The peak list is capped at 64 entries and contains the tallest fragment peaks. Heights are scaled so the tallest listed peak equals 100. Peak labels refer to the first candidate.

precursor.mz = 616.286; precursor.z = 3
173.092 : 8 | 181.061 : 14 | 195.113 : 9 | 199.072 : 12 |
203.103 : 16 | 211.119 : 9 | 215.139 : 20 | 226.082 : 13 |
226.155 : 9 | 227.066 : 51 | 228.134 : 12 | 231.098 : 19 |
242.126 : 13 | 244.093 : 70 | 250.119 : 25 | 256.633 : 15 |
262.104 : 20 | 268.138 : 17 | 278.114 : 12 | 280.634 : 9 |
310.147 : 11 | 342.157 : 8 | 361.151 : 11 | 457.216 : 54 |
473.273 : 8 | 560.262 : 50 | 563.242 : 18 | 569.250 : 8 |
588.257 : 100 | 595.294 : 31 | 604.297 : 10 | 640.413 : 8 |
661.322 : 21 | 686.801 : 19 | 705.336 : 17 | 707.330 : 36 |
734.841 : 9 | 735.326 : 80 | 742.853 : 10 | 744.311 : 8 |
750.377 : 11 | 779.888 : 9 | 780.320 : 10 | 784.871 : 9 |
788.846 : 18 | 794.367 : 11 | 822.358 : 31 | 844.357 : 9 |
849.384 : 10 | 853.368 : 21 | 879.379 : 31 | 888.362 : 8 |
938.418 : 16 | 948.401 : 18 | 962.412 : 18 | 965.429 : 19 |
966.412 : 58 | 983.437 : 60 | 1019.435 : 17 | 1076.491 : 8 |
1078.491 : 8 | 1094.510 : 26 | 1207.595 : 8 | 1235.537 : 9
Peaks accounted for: 262.104 (y2 +EN), 457.216 (b4), 588.257 (b5 +M), 735.326 (b6 +F), 822.358 (b7 +S), 879.379 (b8 +G), 966.412 (b9 +S), 1094.510 (b10 +K), 1207.595 (b11 +I), 604.297 (b11++), 661.322 (b12++ +N), 742.853 (b13++ +Y), 244.093 (y2-H2O), 211.119 (b2-NH3), 948.401 (b9-H2O), 1076.491 (b10-H2O), 595.294 (b11-H2O++), 784.871 (b14-NH3++), 849.384 (b15-NH3++), 560.262 (a5), 707.330 (a6), 794.367 (a7), 938.418 (a9), 203.103 (int(TE-CO)), 228.134 (int(IN)), 231.098 (int(TE)), 250.119 (int(NY-CO)), 278.114 (int(NY))
Top hit: ARDNMFSGSKINYTEN 99%
Monoisotopic mass: 1845.8316 Da; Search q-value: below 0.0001; Protein match: Glucose-6-phosphate isomerase (Gpi, P06745); Location: 80-95; Measured neutral mass: 1845.836 Da; Stretches of unproven order: A1-N4, E15-N16

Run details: Peptides analyzed as is, no protease digest. The data come from Q Exactive.